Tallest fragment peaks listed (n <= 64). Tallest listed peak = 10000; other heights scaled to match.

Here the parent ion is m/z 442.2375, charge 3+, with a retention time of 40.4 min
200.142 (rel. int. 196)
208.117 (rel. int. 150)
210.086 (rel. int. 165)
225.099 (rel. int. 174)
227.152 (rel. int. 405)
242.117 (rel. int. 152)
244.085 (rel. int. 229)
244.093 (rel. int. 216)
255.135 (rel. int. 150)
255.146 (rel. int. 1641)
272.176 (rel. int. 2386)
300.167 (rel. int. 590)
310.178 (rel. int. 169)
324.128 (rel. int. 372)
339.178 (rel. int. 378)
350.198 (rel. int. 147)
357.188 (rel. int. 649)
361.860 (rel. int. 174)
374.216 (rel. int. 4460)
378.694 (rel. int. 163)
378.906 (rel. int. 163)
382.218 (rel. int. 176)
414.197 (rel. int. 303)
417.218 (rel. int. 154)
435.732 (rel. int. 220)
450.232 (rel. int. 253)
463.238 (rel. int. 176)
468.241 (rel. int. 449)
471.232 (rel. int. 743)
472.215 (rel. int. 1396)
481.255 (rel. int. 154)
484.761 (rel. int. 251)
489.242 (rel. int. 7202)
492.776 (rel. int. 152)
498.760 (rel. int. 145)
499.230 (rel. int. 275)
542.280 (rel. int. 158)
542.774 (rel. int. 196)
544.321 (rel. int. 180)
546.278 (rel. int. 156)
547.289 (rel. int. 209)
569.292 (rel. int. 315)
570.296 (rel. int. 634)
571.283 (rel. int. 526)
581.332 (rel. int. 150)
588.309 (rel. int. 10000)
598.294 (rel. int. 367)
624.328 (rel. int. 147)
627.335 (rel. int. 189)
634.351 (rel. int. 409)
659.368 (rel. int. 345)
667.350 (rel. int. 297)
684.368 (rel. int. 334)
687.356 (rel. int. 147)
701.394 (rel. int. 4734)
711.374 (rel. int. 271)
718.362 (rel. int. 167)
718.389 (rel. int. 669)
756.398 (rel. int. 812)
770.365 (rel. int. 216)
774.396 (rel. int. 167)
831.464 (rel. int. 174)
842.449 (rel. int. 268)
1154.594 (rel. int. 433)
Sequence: AVADHLHLSSFK
Confidence: fairly confident, 90%
Mods: none | Formula: C60H93N17O17 | Bonds covered: 8 of 11 | Protein: Cu2+-exporting ATPase (SAMN05444388_103172, A0A1M5KQH5) | Protein positions: 687-698 | Species: Flavobacterium johnsoniae | Precursor neutral mass: 1323.691 Da
Labelled peaks: 718.389 (y(6)+), 468.241 (y(4)+), 1154.594 (y(10)+), 569.292 (y(10)-NH3++), 450.232 (y(4)-H2O+), 484.761 (y(8)++), 627.335 (y(11)++), 831.464 (y(7)+), 542.280 (y(9)++), 581.332 (y(5)+)

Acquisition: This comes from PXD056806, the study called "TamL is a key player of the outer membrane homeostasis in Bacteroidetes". The analysed material came from Flavobacterium johnsoniae. Conditions of this sample: medium: CYE medium. Proteins were subjected to digestion with trypsin. The measurements were made on timsTOF Pro.